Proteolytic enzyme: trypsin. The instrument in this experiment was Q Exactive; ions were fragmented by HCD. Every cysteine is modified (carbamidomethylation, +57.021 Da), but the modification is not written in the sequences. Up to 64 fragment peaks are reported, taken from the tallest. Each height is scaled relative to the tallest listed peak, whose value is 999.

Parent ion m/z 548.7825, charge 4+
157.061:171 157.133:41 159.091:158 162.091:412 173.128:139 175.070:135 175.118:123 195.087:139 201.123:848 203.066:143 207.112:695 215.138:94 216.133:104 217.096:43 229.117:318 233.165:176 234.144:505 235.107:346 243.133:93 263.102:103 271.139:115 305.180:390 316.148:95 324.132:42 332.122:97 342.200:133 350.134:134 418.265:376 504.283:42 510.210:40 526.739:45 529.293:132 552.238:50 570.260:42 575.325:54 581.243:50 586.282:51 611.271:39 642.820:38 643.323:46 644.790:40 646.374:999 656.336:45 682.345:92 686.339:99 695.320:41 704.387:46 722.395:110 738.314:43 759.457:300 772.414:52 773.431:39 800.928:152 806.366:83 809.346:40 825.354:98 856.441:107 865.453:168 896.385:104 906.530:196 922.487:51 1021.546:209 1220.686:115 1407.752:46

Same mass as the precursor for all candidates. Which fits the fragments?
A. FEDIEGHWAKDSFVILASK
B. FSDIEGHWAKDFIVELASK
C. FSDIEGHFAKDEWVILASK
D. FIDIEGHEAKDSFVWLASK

B fits best.

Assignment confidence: confident
Labelled peaks:
646.374,y6
201.123,y4-NH3++
207.112,a2
234.144,y2
305.180,y3
418.265,y4
235.107,b2
229.117,int DI
759.457,y7
1021.546,y9
906.530,y8
865.453,y15++
159.091,W immonium
800.928,y14++
203.066,int SD
195.087,int GH
175.070,int SD-CO
350.134,b3
342.200,int IVE
529.293,y5-H2O
1220.686,y11
856.441,y15-H2O++
216.133,y2-H2O
263.102,int DF
332.122,b3-H2O
316.148,int SDI
215.138,int IE-CO
243.133,int IE
682.345,y18+++
575.325,y10++
772.414,y13++
586.282,b10++
217.096,b2-H2O
504.283,int KDFI
510.210,int EGHW